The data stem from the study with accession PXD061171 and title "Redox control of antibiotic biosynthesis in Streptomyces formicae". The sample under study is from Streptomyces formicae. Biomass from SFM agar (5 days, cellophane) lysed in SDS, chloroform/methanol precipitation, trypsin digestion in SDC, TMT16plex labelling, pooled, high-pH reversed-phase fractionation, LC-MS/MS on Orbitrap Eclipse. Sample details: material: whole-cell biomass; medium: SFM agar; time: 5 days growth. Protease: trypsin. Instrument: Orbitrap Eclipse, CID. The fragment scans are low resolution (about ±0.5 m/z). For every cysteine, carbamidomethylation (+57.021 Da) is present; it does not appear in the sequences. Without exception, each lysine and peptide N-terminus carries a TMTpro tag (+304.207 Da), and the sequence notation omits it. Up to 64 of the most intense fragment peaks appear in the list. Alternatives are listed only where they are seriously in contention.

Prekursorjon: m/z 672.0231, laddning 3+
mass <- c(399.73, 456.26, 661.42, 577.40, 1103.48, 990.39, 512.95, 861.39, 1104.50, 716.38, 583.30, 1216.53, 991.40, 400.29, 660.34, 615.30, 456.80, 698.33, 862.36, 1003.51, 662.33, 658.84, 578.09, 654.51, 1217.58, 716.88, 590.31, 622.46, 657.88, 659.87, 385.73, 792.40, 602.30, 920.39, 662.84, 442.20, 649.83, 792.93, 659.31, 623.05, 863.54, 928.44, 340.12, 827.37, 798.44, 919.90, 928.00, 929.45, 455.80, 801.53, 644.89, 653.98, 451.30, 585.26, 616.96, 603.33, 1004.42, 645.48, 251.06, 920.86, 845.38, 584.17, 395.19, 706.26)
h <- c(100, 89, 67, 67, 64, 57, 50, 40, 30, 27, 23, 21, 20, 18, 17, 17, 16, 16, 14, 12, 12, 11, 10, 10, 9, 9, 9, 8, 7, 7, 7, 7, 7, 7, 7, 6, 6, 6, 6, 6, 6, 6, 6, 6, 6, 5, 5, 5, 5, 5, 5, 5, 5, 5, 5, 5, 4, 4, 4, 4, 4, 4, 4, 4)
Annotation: 399.73 b5²⁺; 456.26 b6²⁺; 661.42 b4; 577.40 b8²⁺; 1103.48 y9; 990.39 y8; 512.95 b7²⁺; 861.39 y7; 1104.50 y9+i; 716.38 b10²⁺; 583.30 y5; 1216.53 y10; 991.40 y8+i; 698.33 y6; 862.36 y7+i; 662.33 b4+i; 658.84 b9²⁺; 1217.58 y10+i; 590.31 b3; 920.39 b14²⁺; 649.83 b9-H2O²⁺; 798.44 b5; 584.17 y5+i; 395.19 y3
Leading candidate: ATLAHLLEYDSTYGR [secure]
Modifications: only the fixed ones
Chemical formula: C84[13C]7H141N21[15N]2O28
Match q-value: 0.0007
Species: Streptomyces formicae
Neutral mass: 2013.047 Da
Order not fixed by the main ion series: A1-L3, S11-T12, Y13-G14